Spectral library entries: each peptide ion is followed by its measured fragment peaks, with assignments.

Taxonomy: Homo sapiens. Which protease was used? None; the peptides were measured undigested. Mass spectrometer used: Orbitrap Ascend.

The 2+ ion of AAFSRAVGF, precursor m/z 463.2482
110.071 9
115.087 4 a2
120.081 20 imm(F)
129.102 5
135.035 2
136.062 3
136.076 7
142.123 1
143.082 3 b2
157.134 2
159.092 5
166.054 3
166.087 6 y1
169.133 2
171.150 3
177.102 2
187.144 100
188.071 8
188.103 2
197.129 2
203.139 11
205.097 2 y2-18
207.113 2
215.139 10
217.082 7
220.108 2
222.034 3
223.108 6 y2
223.156 3
233.095 2
233.165 22
237.136 3
244.093 2
245.077 4
251.151 6
261.160 13
265.154 4
283.129 2
284.649 1
285.228 4
311.146 2
315.167 2
322.185 4
329.101 4
342.018 2
350.218 3
353.700 2
363.155 4
368.230 9
374.244 2
380.181 2
409.187 5
420.026 2
427.176 2
427.212 2
427.700 1
430.091 3
435.199 2
441.880 2
442.214 1
445.142 2
445.188 5
452.225 9
467.298 3
470.236 1
480.220 28
480.262 2
521.234 2
522.268 6
545.275 5
553.257 3
565.309 8
568.292 4
586.791 1
593.305 32
604.323 3 b6
610.429 4
618.339 2 y6-18
636.348 13 y6
639.344 7
641.799 1
658.408 3
660.410 3
664.380 6
675.395 5 a7
692.377 1
703.388 7 b7
710.384 38
717.337 2
731.479 1
758.481 2
759.479 3
760.412 3 b8
782.444 2
783.415 31 y7
793.424 3
830.422 3
854.458 2 y8
1058.482 14
1171.572 6
Posterior probability: 0.99